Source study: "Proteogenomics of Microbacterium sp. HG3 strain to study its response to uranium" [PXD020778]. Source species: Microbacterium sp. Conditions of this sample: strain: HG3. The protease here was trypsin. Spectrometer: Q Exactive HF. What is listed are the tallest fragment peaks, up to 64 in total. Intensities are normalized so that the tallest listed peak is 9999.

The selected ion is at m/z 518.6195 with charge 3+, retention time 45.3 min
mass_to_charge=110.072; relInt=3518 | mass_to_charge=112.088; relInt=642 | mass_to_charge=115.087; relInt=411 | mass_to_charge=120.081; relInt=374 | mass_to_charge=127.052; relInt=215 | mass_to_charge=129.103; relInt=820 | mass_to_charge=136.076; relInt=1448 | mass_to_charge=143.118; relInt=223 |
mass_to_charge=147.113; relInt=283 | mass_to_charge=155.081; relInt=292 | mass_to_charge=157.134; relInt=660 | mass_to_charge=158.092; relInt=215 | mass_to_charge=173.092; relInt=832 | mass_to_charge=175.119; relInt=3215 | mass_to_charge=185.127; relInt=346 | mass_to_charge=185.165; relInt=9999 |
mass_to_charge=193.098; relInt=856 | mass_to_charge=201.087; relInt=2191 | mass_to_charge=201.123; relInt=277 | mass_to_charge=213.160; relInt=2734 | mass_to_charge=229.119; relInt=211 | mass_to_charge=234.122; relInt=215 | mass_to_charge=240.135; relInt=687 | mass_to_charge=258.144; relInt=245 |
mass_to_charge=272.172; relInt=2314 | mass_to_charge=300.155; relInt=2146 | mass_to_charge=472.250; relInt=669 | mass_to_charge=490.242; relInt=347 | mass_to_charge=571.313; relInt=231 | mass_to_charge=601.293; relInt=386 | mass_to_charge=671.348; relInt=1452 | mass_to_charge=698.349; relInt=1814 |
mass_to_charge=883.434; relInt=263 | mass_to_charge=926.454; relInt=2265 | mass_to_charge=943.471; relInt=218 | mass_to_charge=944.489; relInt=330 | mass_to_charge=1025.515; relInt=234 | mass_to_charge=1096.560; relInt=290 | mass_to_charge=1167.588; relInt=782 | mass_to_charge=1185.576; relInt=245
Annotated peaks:
- 185.165: a2
- 175.119: y1
- 213.160: b2
- 926.454: y7-NH3
- 201.087: internal-AE
- 300.155: internal-AEV
- 671.348: y11^2+
- 173.092: internal-AE-CO
- 472.250: y7^2+
- 157.134: internal-IA-CO
- 112.088: imm(R-NH3)
- 490.242: y3
- 185.127: internal-IA
- 201.123: internal-EV-CO
- 1025.515: y8-NH3
- 571.313: y9^2+
- 943.471: y7
- 158.092: y1-NH3
- 229.119: internal-EV
First choice: VIAEVVPAREWER - 90%
Monoisotopic mass: 1552.8362 Da
Cleavages seen: 5 of 12
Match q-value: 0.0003
Residues the ladder does not order: V1-I2, A3-E4, P7-E10, W11-E12